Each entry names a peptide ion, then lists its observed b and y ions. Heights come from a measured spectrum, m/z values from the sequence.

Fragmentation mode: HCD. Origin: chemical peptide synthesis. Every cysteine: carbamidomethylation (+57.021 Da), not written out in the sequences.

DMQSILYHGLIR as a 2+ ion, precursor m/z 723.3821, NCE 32
{1271.645, 3} b11
{1199.690, 18} y10
{1071.631, 67} y9
{1045.477, 3} b9
{988.456, 2} b8
{984.599, 32} y8
{871.515, 100} y7
{758.431, 71} y6
{688.333, 5} b6
{665.869, 6} y11^2
{600.348, 7} y10^2
{595.367, 42} y5
{575.249, 5} b5
{536.319, 8} y9^2
{492.803, 5} y8^2
{462.165, 24} b4
{458.309, 28} y4
{436.261, 6} y7^2
{401.287, 4} y3
{379.719, 5} y6^2
{375.133, 19} b3
{288.203, 7} y2
{247.075, 17} b2
{175.119, 14} y1

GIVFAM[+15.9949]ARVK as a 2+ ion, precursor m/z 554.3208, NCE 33
{961.529, 2} b9
{937.529, 36} y8
{862.460, 4} b8
{838.460, 100} y7
{691.392, 81} y6
{620.355, 33} y5
{525.810, 3} y9^2
{488.287, 3} b5
{473.319, 20} y4
{469.268, 70} y8^2
{419.734, 70} y7^2
{417.250, 5} b4
{402.282, 7} y3
{346.200, 14} y6^2
{310.681, 3} y5^2
{270.181, 65} b3
{246.181, 4} y2
{171.113, 74} b2
{147.113, 9} y1

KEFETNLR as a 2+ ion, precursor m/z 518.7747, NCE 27
{908.447, 79} y7
{779.405, 100} y6
{632.336, 21} y5
{503.294, 24} y4
{405.213, 7} b3
{402.246, 3} y3
{258.145, 10} b2
{175.119, 10} y1

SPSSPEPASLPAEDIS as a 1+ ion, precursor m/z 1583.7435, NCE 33
{1225.595, 9} y12
{999.499, 26} y10
{953.457, 35} b10
{840.373, 15} b9
{753.341, 25} b8
{744.377, 17} y7
{631.293, 100} y6
{585.251, 45} b6
{359.156, 14} b4
{272.124, 13} b3
{185.092, 17} b2

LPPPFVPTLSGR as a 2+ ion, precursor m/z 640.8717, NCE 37
{1167.652, 1} y11
{1070.599, 100} y10
{973.547, 53} y9
{876.494, 13} y8
{729.425, 12} y7
{630.357, 53} y6
{584.330, 14} y11^2
{535.803, 70} y10^2
{533.304, 2} y5
{487.277, 12} y9^2
{432.257, 1} y4
{365.216, 1} y7^2
{319.172, 1} y3
{315.682, 3} y6^2
{308.197, 2} b3
{211.144, 19} b2
{175.119, 2} y1

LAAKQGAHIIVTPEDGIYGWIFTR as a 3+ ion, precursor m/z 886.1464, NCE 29
{1766.911, 5} y15
{1653.827, 9} y14
{1554.759, 21} y13
{1453.711, 81} y12
{1356.658, 11} y11
{1227.616, 23} y10
{1203.721, 24} b12
{1112.589, 42} y9
{1102.673, 23} b11
{1003.605, 18} b10
{968.020, 4} b19^2
{942.483, 81} y7
{940.501, 3} y16^2
{890.521, 26} b9
{857.978, 6} b17^2
{801.436, 11} b16^2
{779.420, 64} y6
{777.883, 11} y13^2
{777.437, 32} b8
{772.925, 5} b15^2
{727.359, 28} y12^2
{722.398, 14} y5
{640.378, 7} b7
{602.364, 20} b12^2
{551.840, 36} b11^2
{536.319, 16} y4
{512.319, 5} b5
{502.306, 51} b10^2
{445.764, 87} b9^2
{423.235, 18} y3
{389.222, 100} b8^2
{276.167, 6} y2
{256.166, 6} b3
{185.128, 25} b2
{175.119, 10} y1

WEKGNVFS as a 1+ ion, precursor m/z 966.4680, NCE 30
{861.425, 41} b7
{714.357, 86} b6
{651.346, 100} y6
{615.289, 26} b5
{501.246, 24} b4
{316.129, 42} b2